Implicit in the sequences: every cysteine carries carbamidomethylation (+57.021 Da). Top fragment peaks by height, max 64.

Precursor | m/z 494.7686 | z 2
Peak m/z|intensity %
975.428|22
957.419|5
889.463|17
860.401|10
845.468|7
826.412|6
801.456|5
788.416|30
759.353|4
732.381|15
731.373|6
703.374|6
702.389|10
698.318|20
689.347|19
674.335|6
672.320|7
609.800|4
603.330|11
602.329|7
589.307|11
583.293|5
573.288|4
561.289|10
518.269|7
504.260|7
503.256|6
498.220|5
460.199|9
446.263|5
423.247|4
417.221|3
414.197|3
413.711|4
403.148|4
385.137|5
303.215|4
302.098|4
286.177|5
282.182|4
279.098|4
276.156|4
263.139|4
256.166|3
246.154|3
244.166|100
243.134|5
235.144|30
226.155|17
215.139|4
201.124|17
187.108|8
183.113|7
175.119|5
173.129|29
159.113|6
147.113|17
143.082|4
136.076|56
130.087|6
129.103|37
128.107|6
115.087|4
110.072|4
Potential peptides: {"VTVQDAVEK": "99%"}
Elemental formula: C42H73N11O16; Calculated mass: 987.5237 Da; Intensity explained: 30%; Bond coverage: 7 of 8; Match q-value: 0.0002; Organism: Vibrio cholerae; Neutral mass: 987.523 Da; Order taken from the database: A6-V7
Identified fragments: y1 147.113; y2 276.156; y4 446.263; y5 561.289; y6 689.347; y7 788.416; y8 889.463; b2 201.124; y1-H2O 129.103; y1-NH3 130.087; y6-NH3 672.320; b2-H2O 183.113; b3-H2O 282.182; a2 173.129; internal-VQDA 414.197
Looks chimeric with: AALEVAEQR, charge 2, m/z 493.77; its peaks: b2 143.082; y1 175.119; b3 256.166; y4 503.256; y5 602.329; y6 731.373

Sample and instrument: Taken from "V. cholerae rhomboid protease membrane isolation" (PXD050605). Organism(s): Vibrio cholerae O1 biovar El Tor str. N16961. Experimental condition: strain: N16961; material: membrane fraction; fraction: gel band 10. The proteins were cleaved with trypsin. The measurements were made on Orbitrap Fusion Lumos.